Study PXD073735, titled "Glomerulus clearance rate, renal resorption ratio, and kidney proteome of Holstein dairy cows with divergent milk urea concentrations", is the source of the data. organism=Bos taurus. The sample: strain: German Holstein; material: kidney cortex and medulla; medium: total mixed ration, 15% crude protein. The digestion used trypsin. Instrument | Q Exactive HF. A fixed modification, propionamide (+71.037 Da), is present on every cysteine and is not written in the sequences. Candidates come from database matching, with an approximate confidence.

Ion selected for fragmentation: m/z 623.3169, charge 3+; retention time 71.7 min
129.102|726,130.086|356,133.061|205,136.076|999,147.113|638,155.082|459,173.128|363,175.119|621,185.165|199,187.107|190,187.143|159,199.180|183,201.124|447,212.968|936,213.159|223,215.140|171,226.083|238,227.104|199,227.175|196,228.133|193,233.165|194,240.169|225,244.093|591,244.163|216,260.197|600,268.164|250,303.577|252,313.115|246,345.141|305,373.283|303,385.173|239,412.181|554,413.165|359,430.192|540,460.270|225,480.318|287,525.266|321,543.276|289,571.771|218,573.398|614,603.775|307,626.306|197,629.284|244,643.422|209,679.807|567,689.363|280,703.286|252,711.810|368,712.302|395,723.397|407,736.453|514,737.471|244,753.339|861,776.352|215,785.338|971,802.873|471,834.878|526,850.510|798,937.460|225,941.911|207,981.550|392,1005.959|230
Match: QDSVITDQMNYSLLLK
Est. probability: 0.90
Lower-ranked matches: none close
Formula: C81H134N20O28S | Precursor error: -5.8 ppm | Intensity explained: 42% | Protein's organism: Bos taurus
Peak identities: 147.113 y_1, 260.197 y_2, 373.283 y_3, 187.143 y_3++, 573.398 y_5, 736.453 y_6, 850.510 y_7, 981.550 y_8, 244.093 b_2, 430.192 b_4, 543.276 b_5, 129.102 y_1-H2O, 130.086 y_1-NH3, 226.083 b_2-H2O, 313.115 b_3-H2O, 412.181 b_4-H2O, 413.165 b_4-NH3, 525.266 b_5-H2O, 626.306 b_6-H2O, 345.141 internal-TDQ, 136.076 imm(Y)